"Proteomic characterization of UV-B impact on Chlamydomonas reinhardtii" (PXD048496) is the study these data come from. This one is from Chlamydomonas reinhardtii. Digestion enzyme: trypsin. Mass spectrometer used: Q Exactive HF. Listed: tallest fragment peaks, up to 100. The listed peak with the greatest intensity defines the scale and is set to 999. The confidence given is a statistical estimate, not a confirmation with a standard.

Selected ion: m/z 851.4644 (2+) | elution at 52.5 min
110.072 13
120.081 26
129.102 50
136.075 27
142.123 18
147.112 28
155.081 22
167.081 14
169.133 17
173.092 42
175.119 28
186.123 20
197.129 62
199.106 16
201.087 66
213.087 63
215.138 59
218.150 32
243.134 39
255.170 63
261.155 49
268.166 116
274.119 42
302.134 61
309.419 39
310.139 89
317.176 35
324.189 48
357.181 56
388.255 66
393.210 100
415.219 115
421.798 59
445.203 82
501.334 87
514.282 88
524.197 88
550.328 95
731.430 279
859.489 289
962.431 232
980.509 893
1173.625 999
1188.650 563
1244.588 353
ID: LTAEVDTLQTELAVAK
Probability correct: 99%
Modified residues: none
Monoisotopic mass: 1700.9196 Da
Matched intensity: 34%
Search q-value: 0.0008
Residues the ladder does not order: L1-T2, A3-E4, D6-L8, T10-E11, A13-V14
Labelled peaks: 129.102 -> y1-H2O, 147.112 -> y1, 197.129 -> b2-H2O, 215.138 -> b2, 218.150 -> y2, 268.166 -> b3-H2O, 302.134 -> int TAE, 388.255 -> y4, 415.219 -> b4, 501.334 -> y5, 514.282 -> b5, 731.430 -> y7, 859.489 -> y8, 1188.650 -> y11